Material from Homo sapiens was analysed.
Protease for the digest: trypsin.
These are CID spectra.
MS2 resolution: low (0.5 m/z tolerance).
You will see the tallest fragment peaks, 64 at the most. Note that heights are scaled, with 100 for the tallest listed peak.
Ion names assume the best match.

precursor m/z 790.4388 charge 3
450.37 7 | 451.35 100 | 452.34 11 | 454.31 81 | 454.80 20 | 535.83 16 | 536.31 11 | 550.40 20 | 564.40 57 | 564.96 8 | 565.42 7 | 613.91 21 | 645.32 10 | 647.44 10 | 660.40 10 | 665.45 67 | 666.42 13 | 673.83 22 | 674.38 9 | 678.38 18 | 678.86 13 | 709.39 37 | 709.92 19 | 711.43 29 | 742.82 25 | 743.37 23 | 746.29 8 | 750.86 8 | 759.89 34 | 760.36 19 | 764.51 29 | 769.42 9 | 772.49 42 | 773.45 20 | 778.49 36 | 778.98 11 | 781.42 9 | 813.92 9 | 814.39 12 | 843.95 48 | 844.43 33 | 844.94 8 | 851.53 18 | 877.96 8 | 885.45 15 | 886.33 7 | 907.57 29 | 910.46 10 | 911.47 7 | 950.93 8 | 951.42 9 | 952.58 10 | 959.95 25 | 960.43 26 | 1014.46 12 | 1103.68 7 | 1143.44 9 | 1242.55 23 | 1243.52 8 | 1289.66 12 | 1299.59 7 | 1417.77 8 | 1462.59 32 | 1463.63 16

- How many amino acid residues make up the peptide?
  17 amino acid residues.

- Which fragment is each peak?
  - 451.35: y1
- 452.34: y1+i
- 550.40: y2
- 645.32: b9²⁺
- 647.44: y3-H2O
- 660.40: b3
- 665.45: y3
- 666.42: y3+i
- 673.83: b10²⁺
- 709.39: b11²⁺
- 759.89: b12²⁺
- 764.51: y4
- 843.95: b14-H2O²⁺
- 851.53: y5
- 885.45: b5-H2O
- 886.33: b5-H2O+i
- 910.46: b15²⁺
- 952.58: y6
- 1103.68: b7
- 1289.66: b9
- 1417.77: b11

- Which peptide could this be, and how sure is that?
  (+304.21)-ELIENSLDAGATSVDVK(+304.21)
How sure: 99%

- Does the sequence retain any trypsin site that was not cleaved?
  Zero missed sites.